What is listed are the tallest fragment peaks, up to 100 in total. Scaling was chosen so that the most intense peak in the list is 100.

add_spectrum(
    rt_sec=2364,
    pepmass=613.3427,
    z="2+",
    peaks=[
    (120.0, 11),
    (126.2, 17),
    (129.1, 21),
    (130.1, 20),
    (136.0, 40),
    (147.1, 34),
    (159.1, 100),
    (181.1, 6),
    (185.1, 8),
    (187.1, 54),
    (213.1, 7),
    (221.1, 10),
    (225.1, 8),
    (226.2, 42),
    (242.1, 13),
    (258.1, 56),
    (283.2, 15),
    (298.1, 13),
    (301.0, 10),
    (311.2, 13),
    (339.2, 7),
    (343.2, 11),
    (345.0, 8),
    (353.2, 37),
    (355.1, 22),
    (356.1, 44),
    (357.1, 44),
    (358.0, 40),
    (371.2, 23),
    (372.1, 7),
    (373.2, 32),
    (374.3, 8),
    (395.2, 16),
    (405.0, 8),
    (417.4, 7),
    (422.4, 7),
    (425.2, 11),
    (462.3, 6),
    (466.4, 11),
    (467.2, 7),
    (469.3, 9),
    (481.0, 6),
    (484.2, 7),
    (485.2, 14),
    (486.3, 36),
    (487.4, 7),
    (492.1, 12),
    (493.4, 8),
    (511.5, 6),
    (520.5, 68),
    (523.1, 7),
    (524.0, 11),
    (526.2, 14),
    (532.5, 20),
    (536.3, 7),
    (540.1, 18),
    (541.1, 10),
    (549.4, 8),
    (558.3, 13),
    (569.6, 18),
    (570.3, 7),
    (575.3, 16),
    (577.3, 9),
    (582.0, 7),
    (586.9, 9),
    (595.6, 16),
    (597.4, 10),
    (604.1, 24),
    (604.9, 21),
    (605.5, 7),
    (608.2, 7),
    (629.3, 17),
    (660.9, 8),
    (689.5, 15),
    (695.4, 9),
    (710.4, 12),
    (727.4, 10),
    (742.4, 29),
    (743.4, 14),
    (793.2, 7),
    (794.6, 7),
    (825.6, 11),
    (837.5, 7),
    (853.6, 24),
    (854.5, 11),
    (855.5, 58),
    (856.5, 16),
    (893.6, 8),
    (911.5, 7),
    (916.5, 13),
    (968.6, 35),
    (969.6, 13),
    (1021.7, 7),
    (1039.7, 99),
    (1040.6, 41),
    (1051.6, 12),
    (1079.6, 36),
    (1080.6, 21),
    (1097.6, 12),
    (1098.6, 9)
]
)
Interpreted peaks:
  147.1 y1
  558.3 y5
  855.5 y8
  968.6 y9
  1097.6 y10
  549.4 y10++
  258.1 b2
  371.2 b3
  893.6 b8
  1079.6 b10
  129.1 y1-H2O
  837.5 y8-H2O
  353.2 b3-H2O
  343.2 a3
  1051.6 a10
  372.1 b3 M+1
  856.5 y8 M+1
  969.6 y9 M+1
  1080.6 b10 M+1
  1098.6 y10 M+1
Suggested sequence: QEIPAEKPVSK (90%)
Mods: none
Monoisotopic mass: 1224.6714 Da
Explained intensity: 24%
Bonds covered: 6 of 10
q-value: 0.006
Source protein: Anthranilate synthase component 1 (trpE, B8I0U7)
Organism: Ruminiclostridium cellulolyticum
Precursor neutral mass: 1224.671 Da

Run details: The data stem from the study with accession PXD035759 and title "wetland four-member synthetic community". Conditions of this sample: organism: Ruminiclostridium cellulolyticum + Desulfovibrio vulgaris + Methanospirillum hungatei + Methanosaeta concilii; strain: H10 + Hildenborough + JF-1 + GP6; material: cells (quad-culture cell pellet); medium: modified VM medium with 10 g/L cellulose. Proteins were proteolysed with trypsin. Spectra were recorded on LTQ Orbitrap Elite using HCD fragmentation. Fragments were measured at unit resolution, so match them within 0.5 m/z.